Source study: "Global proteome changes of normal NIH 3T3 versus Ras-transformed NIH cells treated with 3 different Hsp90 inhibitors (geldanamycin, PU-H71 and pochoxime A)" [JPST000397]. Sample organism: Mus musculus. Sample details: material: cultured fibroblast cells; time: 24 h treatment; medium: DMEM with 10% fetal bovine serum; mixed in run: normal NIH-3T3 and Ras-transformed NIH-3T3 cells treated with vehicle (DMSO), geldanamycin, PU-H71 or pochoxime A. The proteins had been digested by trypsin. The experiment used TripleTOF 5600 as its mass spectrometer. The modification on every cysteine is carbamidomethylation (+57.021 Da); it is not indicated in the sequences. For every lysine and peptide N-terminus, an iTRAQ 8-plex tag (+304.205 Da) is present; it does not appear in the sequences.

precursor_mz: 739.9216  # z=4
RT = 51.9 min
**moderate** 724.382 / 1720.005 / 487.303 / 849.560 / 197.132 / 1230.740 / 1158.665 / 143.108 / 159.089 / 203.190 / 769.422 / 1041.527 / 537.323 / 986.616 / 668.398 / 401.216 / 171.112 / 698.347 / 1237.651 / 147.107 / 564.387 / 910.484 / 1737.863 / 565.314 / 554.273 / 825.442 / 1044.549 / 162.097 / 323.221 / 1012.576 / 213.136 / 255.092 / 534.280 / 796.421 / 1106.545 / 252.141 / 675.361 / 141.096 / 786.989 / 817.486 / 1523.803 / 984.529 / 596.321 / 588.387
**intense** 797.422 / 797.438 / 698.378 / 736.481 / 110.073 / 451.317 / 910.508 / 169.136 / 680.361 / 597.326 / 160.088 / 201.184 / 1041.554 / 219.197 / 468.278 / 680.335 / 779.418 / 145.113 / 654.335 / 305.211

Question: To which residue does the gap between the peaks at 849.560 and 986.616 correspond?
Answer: The peaks are 137.056 apart, matching histidine (H) with residue mass 137.059.

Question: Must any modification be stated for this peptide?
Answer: The answer is no.

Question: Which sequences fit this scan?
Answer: YETVIMPVFGIATPFHIATIK (confidence 99%)

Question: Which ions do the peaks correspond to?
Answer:
- b4, 797.438
- b3, 698.378
- y4, 736.481
- Imm-H, 110.073
- y1, 451.317
- b5, 910.508
- b3-H2O, 680.361
- b2, 597.326
- b6, 1041.554
- b1, 468.278
- b4-H2O, 779.418
- cleaved tag, 305.211
- y13, 1720.005
- y5, 849.560
- y8, 1230.740
- y6, 986.616
- int PVFG, 401.216
- y12²⁺, 786.989

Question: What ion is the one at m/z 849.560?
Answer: m/z 849.560 is y5: the last 5 residues (IATIK), charge 1+.

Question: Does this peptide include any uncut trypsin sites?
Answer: Count: 0.

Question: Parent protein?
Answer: FACT complex subunit SPT16 (Supt16h, Q920B9), residues 535 to 555 (other genes whose proteins hold it: 1).